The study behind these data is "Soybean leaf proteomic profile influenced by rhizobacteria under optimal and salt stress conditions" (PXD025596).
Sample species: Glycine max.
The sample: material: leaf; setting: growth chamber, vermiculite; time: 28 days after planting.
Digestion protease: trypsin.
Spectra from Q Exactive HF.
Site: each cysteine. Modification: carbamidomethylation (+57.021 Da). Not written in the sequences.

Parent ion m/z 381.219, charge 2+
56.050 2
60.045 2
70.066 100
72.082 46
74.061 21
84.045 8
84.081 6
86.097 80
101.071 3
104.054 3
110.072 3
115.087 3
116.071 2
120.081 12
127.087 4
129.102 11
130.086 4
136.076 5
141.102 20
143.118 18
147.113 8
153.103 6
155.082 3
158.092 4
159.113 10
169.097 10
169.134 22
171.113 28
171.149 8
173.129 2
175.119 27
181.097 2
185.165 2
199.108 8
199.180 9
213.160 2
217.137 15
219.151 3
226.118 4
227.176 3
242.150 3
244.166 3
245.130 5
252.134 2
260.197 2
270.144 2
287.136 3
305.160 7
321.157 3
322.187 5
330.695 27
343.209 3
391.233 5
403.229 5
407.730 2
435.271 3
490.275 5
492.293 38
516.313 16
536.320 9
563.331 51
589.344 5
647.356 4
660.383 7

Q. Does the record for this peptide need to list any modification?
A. The answer is no.

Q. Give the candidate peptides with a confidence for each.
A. TPAGLFR
P(correct): 99%
Alternatives: none close

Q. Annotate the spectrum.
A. 70.066 (immonium P), 74.061 (a1), 86.097 (immonium L/I), 120.081 (immonium F), 141.102 (internal-PA-CO), 158.092 (y1-NH3), 169.097 (internal-PA), 171.113 (a2), 175.119 (y1), 181.097 (b2-H2O), 199.108 (b2), 226.118 (internal-PAG), 242.150 (a3), 252.134 (b3-H2O), 270.144 (b3), 305.160 (y2-NH3), 322.187 (y2), 330.695 (y6²⁺), 435.271 (y3), 492.293 (y4), 563.331 (y5), 660.383 (y6)

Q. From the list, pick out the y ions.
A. y1, y2, y3, y4, y5 and y6.

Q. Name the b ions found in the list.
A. b2 and b3.

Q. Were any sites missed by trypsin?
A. Count: 0.